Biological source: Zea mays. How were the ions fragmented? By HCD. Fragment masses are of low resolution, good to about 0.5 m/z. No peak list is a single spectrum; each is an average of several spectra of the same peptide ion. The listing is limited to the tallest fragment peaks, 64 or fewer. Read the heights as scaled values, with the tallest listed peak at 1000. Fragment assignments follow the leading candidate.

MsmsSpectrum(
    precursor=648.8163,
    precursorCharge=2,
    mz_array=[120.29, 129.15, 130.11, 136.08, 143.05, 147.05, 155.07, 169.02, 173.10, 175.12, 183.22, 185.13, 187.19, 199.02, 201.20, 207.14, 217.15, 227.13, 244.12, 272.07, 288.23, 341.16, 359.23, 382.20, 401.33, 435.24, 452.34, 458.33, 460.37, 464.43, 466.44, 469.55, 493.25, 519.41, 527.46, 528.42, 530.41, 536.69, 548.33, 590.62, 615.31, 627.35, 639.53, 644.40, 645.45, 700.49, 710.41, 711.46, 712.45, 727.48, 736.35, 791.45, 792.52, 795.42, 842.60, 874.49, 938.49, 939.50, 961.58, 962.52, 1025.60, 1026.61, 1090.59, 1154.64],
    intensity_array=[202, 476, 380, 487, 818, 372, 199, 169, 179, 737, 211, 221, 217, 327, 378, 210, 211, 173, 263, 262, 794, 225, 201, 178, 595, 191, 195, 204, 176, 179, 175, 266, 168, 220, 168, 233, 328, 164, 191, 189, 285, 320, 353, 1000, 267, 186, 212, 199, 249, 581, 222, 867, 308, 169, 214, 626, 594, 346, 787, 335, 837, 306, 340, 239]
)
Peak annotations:
y5: 644.40
y6: 791.45
y8: 1025.60
b2: 143.05
y2: 288.23
y1: 175.12
y3: 401.33
y7: 938.49
precursor-H2O^2+: 639.53
y7 M+1: 939.50
y4: 530.41
y6 M+1: 792.52
y8 M+1: 1026.61
y5 M+1: 645.45
a3: 244.12
b3: 272.07
y9: 1154.64
b4-H2O: 341.16
b4: 359.23
Proposed sequence: AAESFM(ox)NEILR
How sure: 99%
Modifications: oxidation on M6
Theoretical neutral mass: 1295.6180 Da
Matched intensity: 44%